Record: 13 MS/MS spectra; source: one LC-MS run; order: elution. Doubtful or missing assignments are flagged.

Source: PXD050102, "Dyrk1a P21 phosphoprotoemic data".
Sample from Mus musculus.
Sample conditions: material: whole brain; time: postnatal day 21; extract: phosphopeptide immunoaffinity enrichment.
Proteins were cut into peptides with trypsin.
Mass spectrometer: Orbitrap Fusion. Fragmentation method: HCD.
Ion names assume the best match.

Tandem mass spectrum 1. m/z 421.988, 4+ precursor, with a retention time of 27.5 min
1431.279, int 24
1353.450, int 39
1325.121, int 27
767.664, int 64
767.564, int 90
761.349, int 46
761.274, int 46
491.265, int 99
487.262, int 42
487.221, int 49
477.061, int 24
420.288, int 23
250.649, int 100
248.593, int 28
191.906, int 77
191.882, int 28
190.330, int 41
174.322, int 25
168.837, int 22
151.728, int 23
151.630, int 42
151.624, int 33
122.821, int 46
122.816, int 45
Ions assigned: none
Putative peptide: unassigned

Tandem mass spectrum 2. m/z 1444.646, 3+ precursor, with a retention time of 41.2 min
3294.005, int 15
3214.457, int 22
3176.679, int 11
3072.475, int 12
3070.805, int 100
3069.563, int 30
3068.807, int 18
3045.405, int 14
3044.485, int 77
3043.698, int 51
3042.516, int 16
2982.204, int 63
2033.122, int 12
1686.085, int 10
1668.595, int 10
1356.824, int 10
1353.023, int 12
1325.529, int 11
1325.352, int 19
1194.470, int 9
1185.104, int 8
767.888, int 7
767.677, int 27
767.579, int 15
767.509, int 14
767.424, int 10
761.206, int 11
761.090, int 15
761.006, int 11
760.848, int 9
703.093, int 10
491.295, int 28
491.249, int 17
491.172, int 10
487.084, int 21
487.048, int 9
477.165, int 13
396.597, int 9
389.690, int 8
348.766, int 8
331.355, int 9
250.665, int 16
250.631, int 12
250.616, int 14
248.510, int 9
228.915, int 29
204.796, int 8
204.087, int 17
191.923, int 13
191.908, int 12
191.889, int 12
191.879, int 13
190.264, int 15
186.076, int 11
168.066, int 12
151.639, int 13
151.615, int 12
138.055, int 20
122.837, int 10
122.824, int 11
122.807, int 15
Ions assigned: none
Putative peptide: no peptide assigned

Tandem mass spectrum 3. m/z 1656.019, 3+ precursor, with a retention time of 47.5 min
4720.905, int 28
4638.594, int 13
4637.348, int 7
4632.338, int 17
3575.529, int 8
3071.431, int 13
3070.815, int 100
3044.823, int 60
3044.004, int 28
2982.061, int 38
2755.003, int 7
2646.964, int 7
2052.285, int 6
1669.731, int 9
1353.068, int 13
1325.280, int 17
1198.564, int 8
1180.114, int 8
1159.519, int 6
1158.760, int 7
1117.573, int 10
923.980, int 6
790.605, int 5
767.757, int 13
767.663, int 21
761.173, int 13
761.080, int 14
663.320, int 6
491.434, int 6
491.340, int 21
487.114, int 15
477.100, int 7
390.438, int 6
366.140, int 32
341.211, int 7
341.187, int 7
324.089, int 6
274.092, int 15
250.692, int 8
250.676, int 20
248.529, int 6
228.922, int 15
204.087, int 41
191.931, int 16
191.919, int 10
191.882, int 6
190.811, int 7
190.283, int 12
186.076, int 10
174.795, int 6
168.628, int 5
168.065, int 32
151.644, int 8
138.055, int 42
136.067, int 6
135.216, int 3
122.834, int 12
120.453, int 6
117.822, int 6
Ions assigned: none
Putative peptide: no reliable match

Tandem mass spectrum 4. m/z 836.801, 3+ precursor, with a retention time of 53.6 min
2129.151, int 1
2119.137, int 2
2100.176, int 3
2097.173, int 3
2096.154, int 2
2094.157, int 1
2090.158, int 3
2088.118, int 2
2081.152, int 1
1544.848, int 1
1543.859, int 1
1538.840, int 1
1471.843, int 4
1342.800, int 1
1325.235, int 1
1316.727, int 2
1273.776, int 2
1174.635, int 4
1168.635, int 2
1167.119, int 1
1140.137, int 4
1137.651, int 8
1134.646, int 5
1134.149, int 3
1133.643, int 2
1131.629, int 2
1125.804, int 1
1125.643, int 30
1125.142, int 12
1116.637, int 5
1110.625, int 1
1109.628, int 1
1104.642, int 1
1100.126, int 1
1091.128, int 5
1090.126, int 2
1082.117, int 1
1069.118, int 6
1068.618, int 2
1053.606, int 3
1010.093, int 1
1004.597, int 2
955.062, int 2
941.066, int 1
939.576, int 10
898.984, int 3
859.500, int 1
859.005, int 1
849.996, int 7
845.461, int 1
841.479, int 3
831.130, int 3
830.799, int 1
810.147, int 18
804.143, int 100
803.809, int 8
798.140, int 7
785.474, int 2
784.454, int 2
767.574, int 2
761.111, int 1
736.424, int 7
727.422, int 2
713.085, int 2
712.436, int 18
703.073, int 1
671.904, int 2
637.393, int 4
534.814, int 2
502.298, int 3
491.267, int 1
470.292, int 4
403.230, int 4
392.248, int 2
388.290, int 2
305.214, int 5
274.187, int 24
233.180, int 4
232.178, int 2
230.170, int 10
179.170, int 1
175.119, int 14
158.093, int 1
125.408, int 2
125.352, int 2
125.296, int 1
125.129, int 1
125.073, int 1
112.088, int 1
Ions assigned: none
Putative peptide: unidentified

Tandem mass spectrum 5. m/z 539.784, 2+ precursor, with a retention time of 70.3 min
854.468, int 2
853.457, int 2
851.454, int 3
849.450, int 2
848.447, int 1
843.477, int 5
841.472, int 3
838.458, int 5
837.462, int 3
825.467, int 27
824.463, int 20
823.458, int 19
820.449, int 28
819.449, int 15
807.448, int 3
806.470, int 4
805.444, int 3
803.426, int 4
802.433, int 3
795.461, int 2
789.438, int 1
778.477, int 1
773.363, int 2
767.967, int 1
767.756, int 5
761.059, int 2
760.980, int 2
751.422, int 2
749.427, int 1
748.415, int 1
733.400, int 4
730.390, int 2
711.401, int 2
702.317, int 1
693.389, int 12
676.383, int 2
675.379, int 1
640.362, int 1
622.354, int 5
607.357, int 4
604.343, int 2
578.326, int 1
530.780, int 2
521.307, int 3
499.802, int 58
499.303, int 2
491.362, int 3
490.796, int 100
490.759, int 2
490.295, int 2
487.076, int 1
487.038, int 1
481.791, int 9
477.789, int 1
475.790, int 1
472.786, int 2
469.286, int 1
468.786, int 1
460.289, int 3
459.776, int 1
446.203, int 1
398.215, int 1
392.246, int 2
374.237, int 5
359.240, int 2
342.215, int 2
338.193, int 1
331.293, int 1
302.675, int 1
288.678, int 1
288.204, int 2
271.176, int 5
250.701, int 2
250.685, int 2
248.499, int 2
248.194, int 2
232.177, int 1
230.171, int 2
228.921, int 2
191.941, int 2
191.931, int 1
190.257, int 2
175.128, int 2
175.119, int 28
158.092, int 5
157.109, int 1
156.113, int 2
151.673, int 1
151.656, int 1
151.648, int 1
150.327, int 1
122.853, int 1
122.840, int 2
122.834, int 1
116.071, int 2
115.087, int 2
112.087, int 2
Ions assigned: none
Putative peptide: none found

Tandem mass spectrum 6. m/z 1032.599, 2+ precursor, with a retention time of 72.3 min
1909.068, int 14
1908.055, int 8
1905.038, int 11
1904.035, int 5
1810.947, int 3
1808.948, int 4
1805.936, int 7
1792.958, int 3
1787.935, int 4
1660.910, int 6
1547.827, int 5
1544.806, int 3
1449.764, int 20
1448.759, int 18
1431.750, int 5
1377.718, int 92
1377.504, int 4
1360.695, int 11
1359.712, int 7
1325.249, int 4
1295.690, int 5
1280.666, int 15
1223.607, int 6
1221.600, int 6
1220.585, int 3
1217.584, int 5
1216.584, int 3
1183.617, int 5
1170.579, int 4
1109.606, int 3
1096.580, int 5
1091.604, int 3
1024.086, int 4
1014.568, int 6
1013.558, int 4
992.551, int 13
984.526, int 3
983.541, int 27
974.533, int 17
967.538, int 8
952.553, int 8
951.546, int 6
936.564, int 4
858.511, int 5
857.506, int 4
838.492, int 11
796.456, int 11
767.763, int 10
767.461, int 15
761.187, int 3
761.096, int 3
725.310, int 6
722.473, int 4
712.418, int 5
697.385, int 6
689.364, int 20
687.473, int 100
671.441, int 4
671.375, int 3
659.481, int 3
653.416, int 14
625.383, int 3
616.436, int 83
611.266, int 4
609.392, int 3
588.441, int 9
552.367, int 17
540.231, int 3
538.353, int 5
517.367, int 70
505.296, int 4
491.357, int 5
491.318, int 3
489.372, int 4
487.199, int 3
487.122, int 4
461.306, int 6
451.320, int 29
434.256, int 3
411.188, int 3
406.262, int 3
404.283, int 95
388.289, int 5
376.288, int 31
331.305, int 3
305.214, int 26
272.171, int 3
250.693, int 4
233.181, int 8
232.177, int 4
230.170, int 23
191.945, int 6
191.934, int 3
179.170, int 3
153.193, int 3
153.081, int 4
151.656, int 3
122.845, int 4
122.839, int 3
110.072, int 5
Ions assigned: 451.32 -> y1, 552.37 -> y2, 653.42 -> y3, 767.46 -> y4, 838.49 -> y5, 967.54 -> y6, 1096.58 -> y7, 1183.62 -> y8, 1280.67 -> y9, 1377.72 -> y10, 689.36 -> y10 2+, 1448.76 -> y11, 1547.83 -> y12, 1660.91 -> y13, 404.28 -> b1, 517.37 -> b2, 616.44 -> b3, 687.47 -> b4, 1359.71 -> y10-H2O, 1360.70 -> y10-NH3, 376.29 -> a1, 489.37 -> a2, 588.44 -> a3, 659.48 -> a4, 1024.09 -> precursor-NH3 2+, 411.19 -> internal-PPSE, 540.23 -> internal-PPSEE, 611.27 -> internal-PPSEEA, 305.21 -> cleaved tag, 1449.76 -> y11 iso1
Putative peptide: (tmtpro)-VLVAPPSEEANTTK(tmtpro)
Probability: 0.99
Other candidates: none in contention
Formula: C79[13C]14H156N18[15N]4O29
Calculated mass: 2063.1760 Da
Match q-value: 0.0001

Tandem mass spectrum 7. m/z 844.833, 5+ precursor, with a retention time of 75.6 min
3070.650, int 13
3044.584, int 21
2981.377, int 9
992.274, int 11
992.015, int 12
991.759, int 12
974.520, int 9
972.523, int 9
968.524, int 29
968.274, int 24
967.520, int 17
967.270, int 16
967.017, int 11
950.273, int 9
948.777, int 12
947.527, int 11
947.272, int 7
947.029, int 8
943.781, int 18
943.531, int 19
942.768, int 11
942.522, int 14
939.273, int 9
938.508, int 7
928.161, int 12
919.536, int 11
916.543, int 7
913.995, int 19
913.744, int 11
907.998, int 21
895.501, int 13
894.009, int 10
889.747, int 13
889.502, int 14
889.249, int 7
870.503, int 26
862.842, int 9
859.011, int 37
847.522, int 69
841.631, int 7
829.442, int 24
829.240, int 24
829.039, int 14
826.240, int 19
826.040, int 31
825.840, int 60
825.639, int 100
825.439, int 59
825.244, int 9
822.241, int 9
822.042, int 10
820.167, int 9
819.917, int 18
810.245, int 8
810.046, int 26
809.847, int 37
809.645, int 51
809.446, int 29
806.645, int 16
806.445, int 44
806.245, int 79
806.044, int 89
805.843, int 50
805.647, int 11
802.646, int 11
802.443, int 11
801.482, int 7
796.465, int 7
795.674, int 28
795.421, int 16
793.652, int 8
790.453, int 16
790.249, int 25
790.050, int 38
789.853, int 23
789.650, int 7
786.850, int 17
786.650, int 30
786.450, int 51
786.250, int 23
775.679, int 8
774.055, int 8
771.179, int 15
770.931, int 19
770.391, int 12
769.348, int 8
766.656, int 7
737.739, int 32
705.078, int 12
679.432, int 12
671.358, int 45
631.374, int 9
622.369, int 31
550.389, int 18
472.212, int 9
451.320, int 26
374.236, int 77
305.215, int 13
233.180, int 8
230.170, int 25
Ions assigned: none
Putative peptide: not identified

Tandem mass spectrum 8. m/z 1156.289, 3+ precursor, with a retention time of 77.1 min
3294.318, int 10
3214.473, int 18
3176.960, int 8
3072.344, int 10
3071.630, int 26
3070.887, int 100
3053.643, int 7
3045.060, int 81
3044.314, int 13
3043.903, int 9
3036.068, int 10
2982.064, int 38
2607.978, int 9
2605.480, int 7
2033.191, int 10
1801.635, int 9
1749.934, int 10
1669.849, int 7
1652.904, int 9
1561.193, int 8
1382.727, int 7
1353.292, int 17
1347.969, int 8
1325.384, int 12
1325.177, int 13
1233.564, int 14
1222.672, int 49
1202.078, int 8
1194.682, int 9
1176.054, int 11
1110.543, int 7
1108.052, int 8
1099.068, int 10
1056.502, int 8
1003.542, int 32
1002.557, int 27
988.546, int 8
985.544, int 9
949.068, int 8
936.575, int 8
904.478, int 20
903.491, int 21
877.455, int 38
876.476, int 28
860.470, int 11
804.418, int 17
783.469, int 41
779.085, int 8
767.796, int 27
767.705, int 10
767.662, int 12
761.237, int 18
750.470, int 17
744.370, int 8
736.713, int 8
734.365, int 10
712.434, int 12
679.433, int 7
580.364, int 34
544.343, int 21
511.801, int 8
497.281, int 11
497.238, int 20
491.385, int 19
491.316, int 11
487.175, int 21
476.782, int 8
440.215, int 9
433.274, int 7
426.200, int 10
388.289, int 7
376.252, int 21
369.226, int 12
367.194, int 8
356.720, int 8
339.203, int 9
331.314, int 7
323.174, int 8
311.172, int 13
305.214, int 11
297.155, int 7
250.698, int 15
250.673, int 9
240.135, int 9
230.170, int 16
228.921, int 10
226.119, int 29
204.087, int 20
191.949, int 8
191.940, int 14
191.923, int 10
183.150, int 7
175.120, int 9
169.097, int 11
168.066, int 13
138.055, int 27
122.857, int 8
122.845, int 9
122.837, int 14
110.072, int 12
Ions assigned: 580.36 -> y2, 679.43 -> y3, 750.47 -> y4, 936.58 -> y6, 376.25 -> b1, 544.34 -> b3, 712.43 -> b5, 783.47 -> b6, 1222.67 -> b11, 1194.68 -> a11, 305.21 -> cleaved tag
Putative peptide: (tmtpro)-APAPAAPAAAEPQAEAPAAAASSEQSVAVK(tmtpro)E
Probability: 0.90
Other candidates: none in contention
Formula: C138[13C]14H246N36[15N]4O51
Calculated mass: 3465.8237 Da
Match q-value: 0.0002

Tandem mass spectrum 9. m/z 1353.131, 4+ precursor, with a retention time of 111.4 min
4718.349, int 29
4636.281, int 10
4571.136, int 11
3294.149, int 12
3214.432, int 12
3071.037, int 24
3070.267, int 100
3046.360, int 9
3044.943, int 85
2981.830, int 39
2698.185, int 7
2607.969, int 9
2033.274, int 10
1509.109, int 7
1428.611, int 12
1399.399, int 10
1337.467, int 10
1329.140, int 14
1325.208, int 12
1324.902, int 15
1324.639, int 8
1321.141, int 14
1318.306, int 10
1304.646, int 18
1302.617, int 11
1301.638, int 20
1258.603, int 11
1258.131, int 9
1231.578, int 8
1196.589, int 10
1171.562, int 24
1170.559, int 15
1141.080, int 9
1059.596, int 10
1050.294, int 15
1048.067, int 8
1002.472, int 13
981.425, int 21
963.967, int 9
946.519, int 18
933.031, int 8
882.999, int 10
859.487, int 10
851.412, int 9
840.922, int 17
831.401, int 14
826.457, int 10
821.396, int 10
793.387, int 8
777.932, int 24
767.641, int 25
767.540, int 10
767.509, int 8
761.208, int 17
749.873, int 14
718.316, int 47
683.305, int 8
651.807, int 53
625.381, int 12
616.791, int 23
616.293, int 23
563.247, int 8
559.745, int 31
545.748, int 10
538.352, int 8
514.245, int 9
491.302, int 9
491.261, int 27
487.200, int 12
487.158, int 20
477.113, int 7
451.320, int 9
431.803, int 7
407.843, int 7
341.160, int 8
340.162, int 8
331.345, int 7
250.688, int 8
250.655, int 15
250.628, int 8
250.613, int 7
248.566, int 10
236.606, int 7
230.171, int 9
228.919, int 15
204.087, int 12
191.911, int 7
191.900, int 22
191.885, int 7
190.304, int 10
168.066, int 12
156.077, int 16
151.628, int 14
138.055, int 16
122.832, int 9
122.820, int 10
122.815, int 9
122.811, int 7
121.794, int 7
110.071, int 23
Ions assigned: none
Putative peptide: unknown

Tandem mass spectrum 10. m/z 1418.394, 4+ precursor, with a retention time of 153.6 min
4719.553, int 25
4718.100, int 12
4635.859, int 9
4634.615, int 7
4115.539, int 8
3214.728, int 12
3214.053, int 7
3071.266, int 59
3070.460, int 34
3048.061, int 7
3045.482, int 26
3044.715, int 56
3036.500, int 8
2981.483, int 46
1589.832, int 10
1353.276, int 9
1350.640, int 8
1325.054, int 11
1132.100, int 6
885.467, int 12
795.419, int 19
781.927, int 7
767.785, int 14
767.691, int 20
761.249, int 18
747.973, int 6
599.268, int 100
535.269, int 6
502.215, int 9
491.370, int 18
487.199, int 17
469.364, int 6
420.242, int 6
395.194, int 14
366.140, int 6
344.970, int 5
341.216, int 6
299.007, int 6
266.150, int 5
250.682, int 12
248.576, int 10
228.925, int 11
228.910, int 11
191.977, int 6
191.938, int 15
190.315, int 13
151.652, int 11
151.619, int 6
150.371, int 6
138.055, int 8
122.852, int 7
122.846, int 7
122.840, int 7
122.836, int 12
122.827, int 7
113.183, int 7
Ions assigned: none
Putative peptide: no confident match

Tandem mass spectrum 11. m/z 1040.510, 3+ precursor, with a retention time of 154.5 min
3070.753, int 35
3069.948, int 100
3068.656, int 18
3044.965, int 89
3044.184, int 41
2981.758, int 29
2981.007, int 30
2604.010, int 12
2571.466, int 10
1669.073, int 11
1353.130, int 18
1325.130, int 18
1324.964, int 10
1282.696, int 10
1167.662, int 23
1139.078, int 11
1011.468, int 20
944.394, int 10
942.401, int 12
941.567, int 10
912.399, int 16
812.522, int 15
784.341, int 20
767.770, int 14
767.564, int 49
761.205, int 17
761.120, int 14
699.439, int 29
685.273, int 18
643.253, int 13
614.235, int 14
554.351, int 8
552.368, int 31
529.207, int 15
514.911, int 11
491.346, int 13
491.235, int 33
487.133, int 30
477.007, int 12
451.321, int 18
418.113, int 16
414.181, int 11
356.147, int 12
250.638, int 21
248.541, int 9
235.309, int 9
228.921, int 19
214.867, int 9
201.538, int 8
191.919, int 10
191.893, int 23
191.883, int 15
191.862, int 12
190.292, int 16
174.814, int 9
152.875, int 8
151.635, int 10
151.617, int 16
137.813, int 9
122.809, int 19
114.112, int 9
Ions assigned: none
Putative peptide: no reliable match

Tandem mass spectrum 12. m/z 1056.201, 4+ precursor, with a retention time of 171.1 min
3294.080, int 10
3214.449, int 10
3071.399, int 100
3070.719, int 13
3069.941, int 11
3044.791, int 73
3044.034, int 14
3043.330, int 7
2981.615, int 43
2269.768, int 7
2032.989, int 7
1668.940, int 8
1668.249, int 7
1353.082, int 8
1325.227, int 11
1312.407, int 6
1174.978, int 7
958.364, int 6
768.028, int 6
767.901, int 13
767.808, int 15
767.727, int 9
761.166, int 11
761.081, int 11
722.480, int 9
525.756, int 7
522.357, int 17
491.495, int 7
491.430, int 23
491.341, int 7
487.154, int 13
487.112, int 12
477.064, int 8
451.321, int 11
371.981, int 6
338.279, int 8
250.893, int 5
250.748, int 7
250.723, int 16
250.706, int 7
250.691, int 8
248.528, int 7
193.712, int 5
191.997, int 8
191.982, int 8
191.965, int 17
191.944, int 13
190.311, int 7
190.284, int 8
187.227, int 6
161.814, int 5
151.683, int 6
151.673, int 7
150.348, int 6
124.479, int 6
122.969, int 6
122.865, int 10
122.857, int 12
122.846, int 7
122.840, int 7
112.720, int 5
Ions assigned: none
Putative peptide: unknown

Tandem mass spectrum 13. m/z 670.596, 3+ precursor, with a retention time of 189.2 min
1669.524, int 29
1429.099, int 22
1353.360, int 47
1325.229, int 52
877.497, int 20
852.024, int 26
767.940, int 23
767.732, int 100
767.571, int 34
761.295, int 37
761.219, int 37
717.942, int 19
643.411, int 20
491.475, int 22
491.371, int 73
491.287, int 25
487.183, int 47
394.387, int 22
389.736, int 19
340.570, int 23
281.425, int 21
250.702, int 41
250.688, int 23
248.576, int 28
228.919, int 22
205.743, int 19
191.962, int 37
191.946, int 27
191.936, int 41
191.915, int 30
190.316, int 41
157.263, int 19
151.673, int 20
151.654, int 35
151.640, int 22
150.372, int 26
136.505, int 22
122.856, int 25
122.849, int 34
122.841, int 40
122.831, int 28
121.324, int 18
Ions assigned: none
Putative peptide: unassigned